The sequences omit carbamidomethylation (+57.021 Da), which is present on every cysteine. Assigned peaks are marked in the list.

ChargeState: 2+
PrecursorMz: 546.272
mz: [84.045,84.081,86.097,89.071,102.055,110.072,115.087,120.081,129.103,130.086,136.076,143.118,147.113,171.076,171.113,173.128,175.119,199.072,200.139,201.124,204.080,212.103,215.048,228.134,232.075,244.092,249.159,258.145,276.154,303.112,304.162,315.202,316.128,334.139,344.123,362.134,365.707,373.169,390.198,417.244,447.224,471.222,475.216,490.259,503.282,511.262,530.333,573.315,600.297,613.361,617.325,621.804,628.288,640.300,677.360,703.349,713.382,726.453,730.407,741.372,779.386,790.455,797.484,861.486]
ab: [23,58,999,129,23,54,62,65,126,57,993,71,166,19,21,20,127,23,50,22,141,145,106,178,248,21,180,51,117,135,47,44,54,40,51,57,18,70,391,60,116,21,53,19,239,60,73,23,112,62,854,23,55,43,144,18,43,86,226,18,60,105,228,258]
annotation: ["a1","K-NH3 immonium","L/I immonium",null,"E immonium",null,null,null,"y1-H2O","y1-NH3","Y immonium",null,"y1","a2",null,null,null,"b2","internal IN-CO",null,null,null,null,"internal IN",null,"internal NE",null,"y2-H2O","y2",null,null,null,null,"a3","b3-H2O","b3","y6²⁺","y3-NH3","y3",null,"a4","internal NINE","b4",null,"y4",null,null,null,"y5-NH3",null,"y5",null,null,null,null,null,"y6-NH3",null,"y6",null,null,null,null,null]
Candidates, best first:
1. (-17.03)-QSYININEK (prob. 99%)
Share of listed intensity explained: 63%; Backbone bonds with an ion: 7 of 8; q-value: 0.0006; Measured neutral mass: 1090.529 Da; Stretches of unproven order: Q1-S2

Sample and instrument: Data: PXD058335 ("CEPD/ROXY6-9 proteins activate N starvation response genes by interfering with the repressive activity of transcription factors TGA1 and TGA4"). Source species: Arabidopsis thaliana. Proximity labeling (TurboID) was used to identify proteins near the glutaredoxin-like protein ROXY9/CEPD in Arabidopsis roots, to understand how CEPDs activate nitrogen starvation response genes through TGA1/TGA4 transcription factors. Roots from UBQ10:HA2-TurboID-ROXY9 lines (cepd quadruple mutant background) and a UBQ10:HA2-TurboID control line, grown under full-nutrition or full-to-low nitrogen transfer regimes, were biotin-labeled in 4 independent experiments. Sample details: strain: Col-0; material: root; treatment: biotin 150 µM, 1 h; extract: streptavidin pull-down of biotinylated proteins. The enzyme used for digestion was trypsin. These spectra were measured on Q Exactive HF. Multiply charged fragments may be listed at their singly charged m/z, since the data were charge-deconvoluted.